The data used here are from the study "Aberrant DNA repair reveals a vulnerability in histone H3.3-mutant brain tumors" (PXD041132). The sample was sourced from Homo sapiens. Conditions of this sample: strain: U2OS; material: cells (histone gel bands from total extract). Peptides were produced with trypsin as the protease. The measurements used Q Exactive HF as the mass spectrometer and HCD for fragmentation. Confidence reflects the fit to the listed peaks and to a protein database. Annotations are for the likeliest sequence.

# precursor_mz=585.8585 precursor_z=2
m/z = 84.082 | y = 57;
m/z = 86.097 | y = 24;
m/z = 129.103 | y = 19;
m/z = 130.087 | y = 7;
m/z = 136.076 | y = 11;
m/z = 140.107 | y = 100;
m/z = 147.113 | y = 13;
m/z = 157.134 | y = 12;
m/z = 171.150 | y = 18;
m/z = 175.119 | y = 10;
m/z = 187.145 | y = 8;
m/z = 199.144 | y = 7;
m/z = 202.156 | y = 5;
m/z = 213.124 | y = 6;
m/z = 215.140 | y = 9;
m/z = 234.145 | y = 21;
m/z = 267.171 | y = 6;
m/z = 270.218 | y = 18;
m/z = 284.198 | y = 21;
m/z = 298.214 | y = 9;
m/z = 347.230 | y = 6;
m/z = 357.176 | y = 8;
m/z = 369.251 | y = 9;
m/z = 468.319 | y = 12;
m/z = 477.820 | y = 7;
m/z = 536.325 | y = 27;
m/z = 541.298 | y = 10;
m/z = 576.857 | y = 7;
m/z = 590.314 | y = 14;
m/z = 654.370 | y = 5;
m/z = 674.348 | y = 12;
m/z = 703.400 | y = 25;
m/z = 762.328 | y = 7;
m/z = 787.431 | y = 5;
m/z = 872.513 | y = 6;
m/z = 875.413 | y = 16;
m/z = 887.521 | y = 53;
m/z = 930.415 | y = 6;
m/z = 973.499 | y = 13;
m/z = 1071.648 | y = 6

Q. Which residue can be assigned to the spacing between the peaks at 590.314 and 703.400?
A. Delta = 113.086; match: leucine or isoleucine (L/I) (residue mass 113.084).

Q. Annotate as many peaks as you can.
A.
147.113,y1
234.145,y2
347.230,y3
590.314,y5
703.400,y6
887.521,y7
1071.648,y8
536.325,y8^2+
284.198,b2
468.319,b3
129.103,y1-H2O
130.087,y1-NH3
267.171,b2-NH3
576.857,prec-H2O^2+
357.176,LNE internal
541.298,K[+56.0262]LNE internal
84.082,K-NH3 immonium
86.097,L/I immonium

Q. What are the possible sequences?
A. VK[+56.0262]K[+56.0262]LNEISK
Estimated confidence: 0.90

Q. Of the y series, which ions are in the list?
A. y1, y2, y3, y5, y6, y7 and y8.